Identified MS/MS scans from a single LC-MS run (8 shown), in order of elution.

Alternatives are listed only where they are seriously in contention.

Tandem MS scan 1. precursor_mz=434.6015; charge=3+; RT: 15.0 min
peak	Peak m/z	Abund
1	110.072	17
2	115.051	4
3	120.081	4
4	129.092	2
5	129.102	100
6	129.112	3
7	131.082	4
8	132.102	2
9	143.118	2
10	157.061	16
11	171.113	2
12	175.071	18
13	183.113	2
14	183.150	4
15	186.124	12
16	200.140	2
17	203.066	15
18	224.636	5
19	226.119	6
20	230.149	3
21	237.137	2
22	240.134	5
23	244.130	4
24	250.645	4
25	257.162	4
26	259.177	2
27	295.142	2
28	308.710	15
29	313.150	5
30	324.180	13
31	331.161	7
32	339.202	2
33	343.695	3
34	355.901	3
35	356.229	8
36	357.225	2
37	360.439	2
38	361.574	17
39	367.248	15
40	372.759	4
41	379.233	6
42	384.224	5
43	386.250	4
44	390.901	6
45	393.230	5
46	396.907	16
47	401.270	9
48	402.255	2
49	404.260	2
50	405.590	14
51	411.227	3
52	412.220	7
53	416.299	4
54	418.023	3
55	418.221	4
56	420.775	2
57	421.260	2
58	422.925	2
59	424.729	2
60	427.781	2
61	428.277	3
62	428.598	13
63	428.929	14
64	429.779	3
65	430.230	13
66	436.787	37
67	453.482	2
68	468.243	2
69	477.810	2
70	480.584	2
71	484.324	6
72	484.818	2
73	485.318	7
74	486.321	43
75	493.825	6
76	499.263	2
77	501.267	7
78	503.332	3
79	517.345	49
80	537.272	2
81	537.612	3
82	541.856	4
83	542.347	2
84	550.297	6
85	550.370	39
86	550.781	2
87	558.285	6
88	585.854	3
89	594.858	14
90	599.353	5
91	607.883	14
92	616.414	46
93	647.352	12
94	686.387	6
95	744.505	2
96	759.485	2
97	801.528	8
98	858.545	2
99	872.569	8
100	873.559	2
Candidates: {"SDKVAGKVTRKL": "99%"}
Matched intensity: 59%; Order not fixed by the main ion series: R10-K11
Ions assigned: immonium R (129.112); y1 (132.102); internal VA-CO (143.118); internal VA (171.113); a2 (175.071); internal GK (186.124); y3-NH3++ (200.140); b2 (203.066); internal DK (244.130); internal AGK (257.162); y4++ (259.177); y5++ (308.710); b3-H2O (313.150); b3 (331.161); b7++ (343.695); internal KVAG (356.229); internal VTR (357.225); y10+++ (367.248); y6++ (372.759); b8-H2O++ (384.224); internal TRK (386.250); b8++ (393.230); y7++ (401.270); y11+++ (405.590); b4-H2O (412.220); y3 (416.299); y8-H2O++ (427.781); y8-NH3++ (428.277); p-H2O+++ (428.598); p-NH3+++ (428.929); b4 (430.230); y8++ (436.787); y9-NH3++ (477.810); internal KVTR (485.318); y9++ (486.321); b5 (501.267); y4 (517.345); y10-NH3++ (541.856); y10++ (550.370); b6 (558.285); b11++ (585.854); y11++ (607.883); y5 (616.414); b7 (686.387); y6 (744.505); y7 (801.528); y8 (872.569)

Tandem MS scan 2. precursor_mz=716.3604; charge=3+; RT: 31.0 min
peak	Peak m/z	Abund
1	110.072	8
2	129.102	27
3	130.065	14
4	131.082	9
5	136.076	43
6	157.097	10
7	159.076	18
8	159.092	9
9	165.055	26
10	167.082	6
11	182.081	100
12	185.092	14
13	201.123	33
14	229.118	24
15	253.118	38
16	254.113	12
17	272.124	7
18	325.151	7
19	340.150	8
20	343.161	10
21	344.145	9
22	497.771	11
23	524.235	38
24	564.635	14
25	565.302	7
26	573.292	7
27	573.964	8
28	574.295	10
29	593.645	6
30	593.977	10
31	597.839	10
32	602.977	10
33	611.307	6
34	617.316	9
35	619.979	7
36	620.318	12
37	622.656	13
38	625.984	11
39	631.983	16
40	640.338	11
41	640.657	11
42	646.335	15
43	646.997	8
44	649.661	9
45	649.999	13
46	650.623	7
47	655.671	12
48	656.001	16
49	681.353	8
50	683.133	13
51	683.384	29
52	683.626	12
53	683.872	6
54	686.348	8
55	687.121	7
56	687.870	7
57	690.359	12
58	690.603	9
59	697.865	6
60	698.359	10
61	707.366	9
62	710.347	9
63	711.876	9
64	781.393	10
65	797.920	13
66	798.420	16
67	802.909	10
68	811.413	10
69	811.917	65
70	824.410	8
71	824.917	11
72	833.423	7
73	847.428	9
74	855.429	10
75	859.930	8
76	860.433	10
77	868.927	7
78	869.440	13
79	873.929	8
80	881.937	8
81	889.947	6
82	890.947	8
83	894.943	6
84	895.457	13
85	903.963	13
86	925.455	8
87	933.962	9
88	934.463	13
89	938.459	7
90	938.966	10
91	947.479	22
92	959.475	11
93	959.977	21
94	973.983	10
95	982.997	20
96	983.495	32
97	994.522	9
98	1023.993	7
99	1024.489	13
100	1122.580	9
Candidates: {"VEDTKKGVHQKEGWPSSAY picked at isotope +1": "99%"}
Matched intensity: 59%; Order not fixed by the main ion series: T4-K5, K6-H9, K11-E12, G13-W14
Ions assigned: immonium H (110.072); internal GV-CO (129.102); internal SA-CO (131.082); immonium Y (136.076); internal GV (157.097); internal SA (159.076); immonium W (159.092); internal PS-H2O (167.082); y1 (182.081); internal PS (185.092); a2 (201.123); b2 (229.118); y2 (253.118); internal PSS-H2O (254.113); internal PSS (272.124); y3 (340.150); internal PSSA (343.161); b3 (344.145); b9++ (497.771); y5 (524.235); b5 (573.292); b5 isotope (574.295); b12-H2O++ (681.353); b6-H2O (683.384); b12++ (690.359); p-NH3+++ (710.347); b14-H2O++ (802.909); b14++ (811.917); b15++ (860.433); b16-H2O++ (894.943); b16-NH3++ (895.457); b16++ (903.963); b17-H2O++ (938.459); b17-NH3++ (938.966); b17++ (947.479); y17++ (959.475); y17++ isotope (959.977); b18-H2O++ (973.983); b18++ (982.997); b18++ isotope (983.495); b9 (994.522); y18++ (1023.993); y9 (1024.489); b10 (1122.580)

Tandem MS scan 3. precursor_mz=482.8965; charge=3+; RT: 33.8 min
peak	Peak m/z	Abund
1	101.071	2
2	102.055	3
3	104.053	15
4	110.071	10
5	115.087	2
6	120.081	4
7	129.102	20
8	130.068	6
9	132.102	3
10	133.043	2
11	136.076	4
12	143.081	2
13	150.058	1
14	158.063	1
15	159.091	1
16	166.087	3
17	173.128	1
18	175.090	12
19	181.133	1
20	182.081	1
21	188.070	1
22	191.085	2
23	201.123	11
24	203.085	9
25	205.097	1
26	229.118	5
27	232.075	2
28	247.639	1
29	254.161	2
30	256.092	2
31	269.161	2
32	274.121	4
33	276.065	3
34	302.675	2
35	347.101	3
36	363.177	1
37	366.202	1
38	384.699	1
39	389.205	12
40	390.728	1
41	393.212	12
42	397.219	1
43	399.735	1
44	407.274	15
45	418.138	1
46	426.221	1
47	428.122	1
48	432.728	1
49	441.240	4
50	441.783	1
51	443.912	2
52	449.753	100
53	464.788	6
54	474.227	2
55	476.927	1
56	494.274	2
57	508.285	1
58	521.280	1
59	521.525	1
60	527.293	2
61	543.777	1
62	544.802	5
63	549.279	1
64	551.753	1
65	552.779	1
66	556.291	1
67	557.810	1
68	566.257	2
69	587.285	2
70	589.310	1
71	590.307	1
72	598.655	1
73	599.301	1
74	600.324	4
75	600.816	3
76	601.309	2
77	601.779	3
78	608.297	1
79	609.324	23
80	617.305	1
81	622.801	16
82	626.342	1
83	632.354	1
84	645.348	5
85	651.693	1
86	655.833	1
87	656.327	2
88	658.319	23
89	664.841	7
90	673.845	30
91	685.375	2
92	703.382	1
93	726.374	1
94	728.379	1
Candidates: {"MAAC[Carbamidomethyl]DPRHGRYL": "99%"}
Matched intensity: 48%; Order not fixed by the main ion series: C4-D5, P6-R7, G9-Y11
Ions assigned: immonium M (104.053); immonium H (110.071); internal AA-CO (115.087); y1 (132.102); immonium C(cam) (133.043); immonium Y (136.076); internal AA (143.081); a2 (175.090); b2 (203.085); internal AC[Carbamidomethyl] (232.075); internal PR (254.161); b3 (274.121); internal C[Carbamidomethyl]D (276.065); internal AC[Carbamidomethyl]D (347.101); internal AAC[Carbamidomethyl]D (418.138); y7-NH3++ (441.240); y7++ (449.753); y4 (508.285); y9++ (587.285); y10++ (622.801); y5 (645.348); y11++ (658.319)

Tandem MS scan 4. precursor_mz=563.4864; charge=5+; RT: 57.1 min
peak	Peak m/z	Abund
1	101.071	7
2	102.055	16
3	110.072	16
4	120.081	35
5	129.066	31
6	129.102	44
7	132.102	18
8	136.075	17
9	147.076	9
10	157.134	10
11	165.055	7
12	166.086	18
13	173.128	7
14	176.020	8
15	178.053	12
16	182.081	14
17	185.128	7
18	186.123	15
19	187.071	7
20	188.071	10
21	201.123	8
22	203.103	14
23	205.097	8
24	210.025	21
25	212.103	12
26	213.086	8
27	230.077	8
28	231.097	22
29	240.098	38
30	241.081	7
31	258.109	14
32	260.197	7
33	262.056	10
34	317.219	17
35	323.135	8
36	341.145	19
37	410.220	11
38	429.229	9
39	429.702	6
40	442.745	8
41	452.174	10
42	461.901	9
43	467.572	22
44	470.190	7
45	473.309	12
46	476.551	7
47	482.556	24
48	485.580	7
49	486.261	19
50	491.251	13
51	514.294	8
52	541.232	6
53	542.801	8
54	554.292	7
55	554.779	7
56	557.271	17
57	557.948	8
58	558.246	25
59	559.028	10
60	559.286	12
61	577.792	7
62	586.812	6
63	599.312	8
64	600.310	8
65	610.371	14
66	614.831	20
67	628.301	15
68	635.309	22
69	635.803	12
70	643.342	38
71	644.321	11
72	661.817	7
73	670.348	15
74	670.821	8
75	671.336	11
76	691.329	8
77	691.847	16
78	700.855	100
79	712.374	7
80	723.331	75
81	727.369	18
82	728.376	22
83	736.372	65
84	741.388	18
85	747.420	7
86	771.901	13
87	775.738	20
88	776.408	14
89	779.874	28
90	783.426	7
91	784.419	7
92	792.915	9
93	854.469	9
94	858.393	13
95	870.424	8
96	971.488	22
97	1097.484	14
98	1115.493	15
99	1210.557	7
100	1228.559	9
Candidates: {"EQTEAAAREEILAN[Deamidated]GGSLSHHHGVGKL picked at isotope +1": "90%"}
Matched intensity: 51%; Order not fixed by the main ion series: E1-Q2, T3-E4, A7-E10, G16-S17, G23-V24
Ions assigned: immonium Q (101.071); a1 (102.055); immonium H (110.072); y1 (132.102); internal LA-CO (157.134); internal SL-CO (173.128); internal LA (185.128); internal GK (186.123); internal AN[Deamidated] (187.071); internal SL (201.123); internal TE-CO (203.103); internal TE-H2O (213.086); internal N[Deamidated]GG (230.077); internal TE (231.097); b2-H2O (240.098); b2-NH3 (241.081); b2 (258.109); y2 (260.197); y3 (317.219); b3-H2O (341.145); y12+++ (410.220); y13+++ (429.229); y8++ (442.745); y14+++ (467.572); b4-H2O (470.190); y5 (473.309); y9++ (486.261); y15+++ (491.251); b5-H2O (541.232); y10++ (542.801); b10++ (558.246); y6 (610.371); y12++ (614.831); y13++ (643.342); b12++ (671.336); y14-H2O++ (691.847); y14++ (700.855); y15-H2O++ (727.369); y21+++ (728.376); y15++ (736.372); y7 (747.420); y23+++ (775.738); y16++ (792.915); b10-H2O (1097.484); b10 (1115.493); b11-H2O (1210.557)

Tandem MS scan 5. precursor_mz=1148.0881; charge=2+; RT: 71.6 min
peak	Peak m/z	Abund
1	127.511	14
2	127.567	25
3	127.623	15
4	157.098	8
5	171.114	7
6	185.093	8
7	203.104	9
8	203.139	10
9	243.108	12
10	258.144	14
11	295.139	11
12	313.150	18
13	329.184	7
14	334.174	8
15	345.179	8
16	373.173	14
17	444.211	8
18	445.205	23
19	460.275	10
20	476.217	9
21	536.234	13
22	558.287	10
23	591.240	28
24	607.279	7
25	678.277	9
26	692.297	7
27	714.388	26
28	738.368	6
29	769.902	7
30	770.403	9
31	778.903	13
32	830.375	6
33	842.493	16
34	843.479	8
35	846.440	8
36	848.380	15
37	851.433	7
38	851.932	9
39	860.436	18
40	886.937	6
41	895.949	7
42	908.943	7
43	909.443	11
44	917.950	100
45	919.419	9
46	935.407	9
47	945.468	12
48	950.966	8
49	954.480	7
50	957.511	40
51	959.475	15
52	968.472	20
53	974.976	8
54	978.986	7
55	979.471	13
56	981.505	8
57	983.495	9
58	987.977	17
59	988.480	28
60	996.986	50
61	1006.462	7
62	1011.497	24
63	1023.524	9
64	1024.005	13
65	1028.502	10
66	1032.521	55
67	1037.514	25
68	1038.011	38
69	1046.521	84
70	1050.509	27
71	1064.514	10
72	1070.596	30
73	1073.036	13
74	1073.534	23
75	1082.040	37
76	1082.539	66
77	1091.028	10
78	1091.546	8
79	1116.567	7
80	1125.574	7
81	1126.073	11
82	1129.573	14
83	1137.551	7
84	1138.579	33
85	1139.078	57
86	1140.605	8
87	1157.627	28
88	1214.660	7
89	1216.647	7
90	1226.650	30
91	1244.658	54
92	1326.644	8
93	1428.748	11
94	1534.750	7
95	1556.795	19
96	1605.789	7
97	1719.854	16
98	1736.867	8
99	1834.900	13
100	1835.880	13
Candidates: {"TTNQIRKDLSSPSQYDTGVAL picked at isotope +1": "99%"}
Matched intensity: 72%; Order not fixed by the main ion series: N3-Q4, P12-S13
Ions assigned: internal GV (157.098); internal VA (171.114); b2-H2O (185.093); b2 (203.104); y2 (203.139); internal NQ (243.108); internal TGV (258.144); internal PSQ-H2O (295.139); internal PSQ (313.150); internal TGVA (329.184); internal DTGV (373.173); b4 (445.205); y5 (460.275); internal PSQY (476.217); b5 (558.287); internal PSQYD (591.240); b6 (714.388); y7 (738.368); b14-H2O++ (769.902); b14-H2O++ isotope (770.403); b14++ (778.903); b7 (842.493); b15-H2O++ (851.433); b15-NH3++ (851.932); b15++ (860.436); b16-H2O++ (908.943); b16-NH3++ (909.443); b16++ (917.950); b8 (957.511); b17-H2O++ (959.475); b17++ (968.472); b18-H2O++ (987.977); b18-NH3++ (988.480); b18++ (996.986); b19-H2O++ (1037.514); b19-NH3++ (1038.011); b19++ (1046.521); y10 (1050.509); b9 (1070.596); b20-H2O++ (1073.036); b20-NH3++ (1073.534); b20++ (1082.040); b20++ isotope (1082.539); y11 (1137.551); p-H2O++ (1138.579); p-NH3++ (1139.078); b10-NH3 (1140.605); b10 (1157.627); b11-H2O (1226.650); b11 (1244.658); b13 (1428.748); b14 (1556.795); b15 (1719.854); y16 (1736.867); b16 (1834.900)

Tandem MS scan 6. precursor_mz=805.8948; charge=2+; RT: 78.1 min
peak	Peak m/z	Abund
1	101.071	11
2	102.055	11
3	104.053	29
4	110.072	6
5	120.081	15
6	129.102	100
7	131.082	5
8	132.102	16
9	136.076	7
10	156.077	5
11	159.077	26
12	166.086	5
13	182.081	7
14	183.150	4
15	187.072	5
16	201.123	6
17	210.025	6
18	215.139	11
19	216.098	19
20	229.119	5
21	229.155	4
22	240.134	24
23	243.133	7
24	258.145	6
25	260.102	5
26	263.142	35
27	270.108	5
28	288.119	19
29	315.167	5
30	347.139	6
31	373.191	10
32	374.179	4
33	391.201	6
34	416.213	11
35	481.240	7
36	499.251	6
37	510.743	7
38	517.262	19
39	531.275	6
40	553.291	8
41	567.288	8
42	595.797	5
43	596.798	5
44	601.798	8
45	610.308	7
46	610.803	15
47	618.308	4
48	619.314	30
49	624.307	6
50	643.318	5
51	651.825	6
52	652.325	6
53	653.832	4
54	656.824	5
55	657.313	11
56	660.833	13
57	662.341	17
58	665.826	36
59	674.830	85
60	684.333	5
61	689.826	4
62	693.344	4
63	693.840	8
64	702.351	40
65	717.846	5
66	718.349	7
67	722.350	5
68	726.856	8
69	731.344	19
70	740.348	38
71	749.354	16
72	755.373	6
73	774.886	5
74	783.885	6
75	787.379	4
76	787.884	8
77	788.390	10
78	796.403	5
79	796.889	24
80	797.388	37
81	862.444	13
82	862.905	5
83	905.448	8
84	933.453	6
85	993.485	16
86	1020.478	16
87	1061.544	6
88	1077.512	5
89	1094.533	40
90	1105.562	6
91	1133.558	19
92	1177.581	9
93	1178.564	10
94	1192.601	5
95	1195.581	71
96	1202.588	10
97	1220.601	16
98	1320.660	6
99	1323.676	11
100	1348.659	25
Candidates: {"TGEKTTMRDLSQML": "99%"}
Matched intensity: 68%; Order not fixed by the main ion series: none
Ions assigned: immonium Q (101.071); immonium E (102.055); immonium M (104.053); a2 (131.082); y1 (132.102); b2 (159.077); internal GE (187.072); internal LS (201.123); internal SQ (216.098); internal DL (229.119); internal EK-H2O (240.134); internal EK (258.145); y2 (263.142); b3-H2O (270.108); b3 (288.119); internal GEK (315.167); internal SQM (347.139); y3-H2O (373.191); y3-NH3 (374.179); y3 (391.201); b4 (416.213); b5-H2O (499.251); b9++ (510.743); b5 (517.262); b10++ (567.288); b11-H2O++ (601.798); b11++ (610.803); b6 (618.308); y11-NH3++ (653.832); y11++ (662.341); b12-H2O++ (665.826); b12++ (674.830); y12-NH3++ (718.349); y12++ (726.856); b7-H2O (731.344); b13++ (740.348); b7 (749.354); y13++ (755.373); p-H2O++ (796.889); p-NH3++ (797.388); y7 (862.444); b8 (905.448); y8 (993.485); b9 (1020.478); y9-NH3 (1077.512); y9 (1094.533); a10 (1105.562); b10 (1133.558); y10-H2O (1177.581); y10-NH3 (1178.564); a11 (1192.601); y10 (1195.581); b11-H2O (1202.588); b11 (1220.601); a12 (1320.660); y11 (1323.676); b12 (1348.659)

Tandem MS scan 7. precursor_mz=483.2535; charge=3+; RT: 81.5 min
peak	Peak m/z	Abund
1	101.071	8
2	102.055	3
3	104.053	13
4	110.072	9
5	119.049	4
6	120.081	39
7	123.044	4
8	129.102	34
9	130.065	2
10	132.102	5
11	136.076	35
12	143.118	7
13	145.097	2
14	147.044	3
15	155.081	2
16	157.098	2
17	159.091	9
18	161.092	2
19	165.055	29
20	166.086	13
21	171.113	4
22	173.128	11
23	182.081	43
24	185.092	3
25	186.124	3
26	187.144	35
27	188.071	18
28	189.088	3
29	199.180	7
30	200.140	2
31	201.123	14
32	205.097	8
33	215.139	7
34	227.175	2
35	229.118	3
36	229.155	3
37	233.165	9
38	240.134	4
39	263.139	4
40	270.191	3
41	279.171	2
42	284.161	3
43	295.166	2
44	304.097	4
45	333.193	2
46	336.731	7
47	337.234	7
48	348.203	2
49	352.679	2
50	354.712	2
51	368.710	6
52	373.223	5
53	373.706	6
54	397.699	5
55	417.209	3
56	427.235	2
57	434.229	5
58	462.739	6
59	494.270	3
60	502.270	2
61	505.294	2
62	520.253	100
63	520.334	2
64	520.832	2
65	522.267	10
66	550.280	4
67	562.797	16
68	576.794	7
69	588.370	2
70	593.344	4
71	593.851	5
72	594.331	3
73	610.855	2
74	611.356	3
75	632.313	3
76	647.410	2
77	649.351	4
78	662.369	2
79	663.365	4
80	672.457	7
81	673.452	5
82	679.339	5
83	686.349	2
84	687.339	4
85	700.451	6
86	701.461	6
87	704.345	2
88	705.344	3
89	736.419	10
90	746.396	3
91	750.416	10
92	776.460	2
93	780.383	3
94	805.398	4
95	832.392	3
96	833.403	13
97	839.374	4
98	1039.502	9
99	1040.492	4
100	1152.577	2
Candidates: {"SIIREHMGDILY picked at isotope +1": "99%"}
Matched intensity: 35%; Order not fixed by the main ion series: S1-I2, I3-H6
Ions assigned: immonium E (102.055); immonium M (104.053); immonium H (110.072); immonium Y (136.076); a2 (173.128); y1 (182.081); b2 (201.123); y2 (295.166); internal MGD (304.097); b6++ (368.710); b7++ (434.229); b8++ (462.739); b9++ (520.253); b10++ (576.794); b9 (1039.502); b10 (1152.577)

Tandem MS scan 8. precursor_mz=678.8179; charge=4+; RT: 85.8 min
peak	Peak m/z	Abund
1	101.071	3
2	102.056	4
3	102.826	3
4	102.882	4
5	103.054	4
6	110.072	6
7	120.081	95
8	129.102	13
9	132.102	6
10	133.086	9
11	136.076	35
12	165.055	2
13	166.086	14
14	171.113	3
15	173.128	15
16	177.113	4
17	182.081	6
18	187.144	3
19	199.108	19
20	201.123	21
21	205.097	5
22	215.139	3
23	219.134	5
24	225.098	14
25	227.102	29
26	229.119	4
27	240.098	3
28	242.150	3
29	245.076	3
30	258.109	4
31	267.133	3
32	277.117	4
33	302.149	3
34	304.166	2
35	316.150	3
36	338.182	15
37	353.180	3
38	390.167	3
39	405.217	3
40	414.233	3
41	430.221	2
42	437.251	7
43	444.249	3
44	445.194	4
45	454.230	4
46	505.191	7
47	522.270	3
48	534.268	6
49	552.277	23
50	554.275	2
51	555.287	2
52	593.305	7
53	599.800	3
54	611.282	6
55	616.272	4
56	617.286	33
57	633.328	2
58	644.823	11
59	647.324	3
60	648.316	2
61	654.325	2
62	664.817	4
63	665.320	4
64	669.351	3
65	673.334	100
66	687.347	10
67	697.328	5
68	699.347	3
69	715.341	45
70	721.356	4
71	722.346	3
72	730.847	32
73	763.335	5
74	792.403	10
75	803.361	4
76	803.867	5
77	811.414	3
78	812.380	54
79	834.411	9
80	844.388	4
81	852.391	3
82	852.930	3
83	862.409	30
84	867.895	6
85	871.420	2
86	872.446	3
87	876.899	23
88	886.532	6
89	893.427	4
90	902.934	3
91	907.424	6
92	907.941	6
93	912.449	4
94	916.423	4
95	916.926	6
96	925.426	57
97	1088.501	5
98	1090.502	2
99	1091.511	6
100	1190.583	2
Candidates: {"SHLVDYFPEYDGPQRDAQAAREF picked at isotope +1": "99%"}
Matched intensity: 75%; Order not fixed by the main ion series: S1-H2, P13-R15, A20-E22
Ions assigned: immonium Q (101.071); immonium E (102.056); immonium H (110.072); immonium F (120.081); immonium Y (136.076); y1 (166.086); internal PE-CO (199.108); b2 (225.098); internal PE (227.102); y2-H2O (277.117); b3 (338.182); internal PEY (390.167); y11+++ (430.221); b4 (437.251); internal PEYD (505.191); y4 (522.270); b5-H2O (534.268); b5 (552.277); y5 (593.305); y16+++ (617.286); y11++ (644.823); y12-NH3++ (664.817); y12-NH3++ isotope (665.320); y12++ (673.334); a6 (687.347); b6-H2O (697.328); b6 (715.341); y6 (721.356); y13++ (730.847); y7 (792.403); y14-NH3++ (803.867); y14++ (812.380); a7 (834.411); b7 (862.409); y15-H2O++ (867.895); y15++ (876.899); y8 (907.424); y16-H2O++ (916.423); y16-H2O++ isotope (916.926); y16++ (925.426); b9 (1088.501)

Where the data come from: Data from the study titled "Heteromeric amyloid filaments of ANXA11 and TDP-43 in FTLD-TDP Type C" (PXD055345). The biological source of the sample is Homo sapiens. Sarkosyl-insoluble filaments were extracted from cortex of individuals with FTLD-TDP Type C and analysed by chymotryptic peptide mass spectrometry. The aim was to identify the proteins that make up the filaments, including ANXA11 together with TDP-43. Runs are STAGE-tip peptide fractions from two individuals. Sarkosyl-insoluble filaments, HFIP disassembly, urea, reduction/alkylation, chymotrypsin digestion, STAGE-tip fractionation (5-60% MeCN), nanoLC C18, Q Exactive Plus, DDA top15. Sample details: material: prefrontal cortex, sarkosyl-insoluble filament extract; clinical group: FTLD-TDP type C; extract: sarkosyl-insoluble, chymotrypsin digest; fraction: 3. Enzymatic digestion was performed using chymotrypsin. Precursors were fragmented using HCD; instrument: Q Exactive Plus.